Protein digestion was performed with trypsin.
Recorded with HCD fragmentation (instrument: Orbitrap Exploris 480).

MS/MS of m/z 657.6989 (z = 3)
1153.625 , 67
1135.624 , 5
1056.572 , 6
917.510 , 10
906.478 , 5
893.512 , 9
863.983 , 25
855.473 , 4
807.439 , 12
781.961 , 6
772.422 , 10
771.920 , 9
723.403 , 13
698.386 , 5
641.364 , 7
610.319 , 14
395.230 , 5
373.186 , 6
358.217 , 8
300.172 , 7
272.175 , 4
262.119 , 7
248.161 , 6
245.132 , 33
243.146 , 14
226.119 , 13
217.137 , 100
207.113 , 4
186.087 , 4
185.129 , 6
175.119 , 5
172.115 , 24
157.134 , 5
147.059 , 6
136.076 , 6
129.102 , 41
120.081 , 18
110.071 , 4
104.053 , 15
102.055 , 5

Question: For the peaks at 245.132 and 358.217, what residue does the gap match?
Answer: Observed difference: 113.085. Matching residue: leucine or isoleucine (L/I). Residue mass: 113.084.

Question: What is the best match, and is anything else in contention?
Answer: MILAFNKPYGILSQFTK (prob. 99%)

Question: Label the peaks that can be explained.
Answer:
  248.161 y2+
  395.230 y3+
  610.319 y5+
  723.403 y6+
  893.512 y8+
  1056.572 y9+
  1153.625 y10+
  641.364 y11++
  698.386 y12++
  771.920 y13++
  807.439 y14++
  863.983 y15++
  245.132 b2+
  358.217 b3+
  129.102 y1-H2O+
  1135.624 y10-H2O+
  855.473 y15-NH3++
  217.137 a2+
  157.134 internal LA-CO
  185.129 internal LA
  243.146 internal NK
  262.119 internal FN
  104.053 imm(M)
  120.081 imm(F)
  136.076 imm(Y)
  772.422 y13++ iso1

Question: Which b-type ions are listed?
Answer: b2 and b3.

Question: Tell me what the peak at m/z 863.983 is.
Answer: It is y15++ at m/z 863.983: the last 15 residues (LAFNKPYGILSQFTK), charge 2+.